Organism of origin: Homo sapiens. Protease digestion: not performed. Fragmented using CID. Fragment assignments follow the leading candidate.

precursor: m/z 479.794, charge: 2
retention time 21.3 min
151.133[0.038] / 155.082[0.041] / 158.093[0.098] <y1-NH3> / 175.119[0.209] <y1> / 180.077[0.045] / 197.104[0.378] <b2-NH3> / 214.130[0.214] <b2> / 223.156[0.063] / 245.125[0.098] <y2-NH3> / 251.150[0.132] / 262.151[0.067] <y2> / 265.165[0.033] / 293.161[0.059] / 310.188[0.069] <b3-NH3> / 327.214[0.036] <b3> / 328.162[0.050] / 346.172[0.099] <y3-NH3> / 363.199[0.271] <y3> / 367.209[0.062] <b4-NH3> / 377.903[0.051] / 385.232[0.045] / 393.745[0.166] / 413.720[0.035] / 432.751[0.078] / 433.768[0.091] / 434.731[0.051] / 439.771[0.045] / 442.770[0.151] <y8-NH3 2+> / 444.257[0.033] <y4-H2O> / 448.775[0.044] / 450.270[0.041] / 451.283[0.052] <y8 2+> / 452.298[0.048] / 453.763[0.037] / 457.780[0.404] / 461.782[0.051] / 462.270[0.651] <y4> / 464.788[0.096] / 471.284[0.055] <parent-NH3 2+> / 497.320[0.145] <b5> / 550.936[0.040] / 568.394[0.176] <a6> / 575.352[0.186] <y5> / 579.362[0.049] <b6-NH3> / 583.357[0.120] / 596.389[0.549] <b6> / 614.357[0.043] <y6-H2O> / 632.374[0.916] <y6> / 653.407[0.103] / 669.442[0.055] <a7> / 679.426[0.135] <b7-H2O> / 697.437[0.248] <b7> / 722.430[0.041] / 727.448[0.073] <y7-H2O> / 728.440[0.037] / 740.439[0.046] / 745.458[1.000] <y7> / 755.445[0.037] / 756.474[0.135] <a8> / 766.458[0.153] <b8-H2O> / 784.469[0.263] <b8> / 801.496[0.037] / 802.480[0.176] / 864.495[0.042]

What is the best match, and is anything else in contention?
1. GRLGLVTSR: 99%

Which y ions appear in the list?
y1, y2, y3, y4, y5, y6, y7 and y8.

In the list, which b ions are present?
b2, b3, b5, b6, b7 and b8.

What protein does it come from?
Protein MON2 homolog (MON2, Q7Z3U7), residues 593 to 601.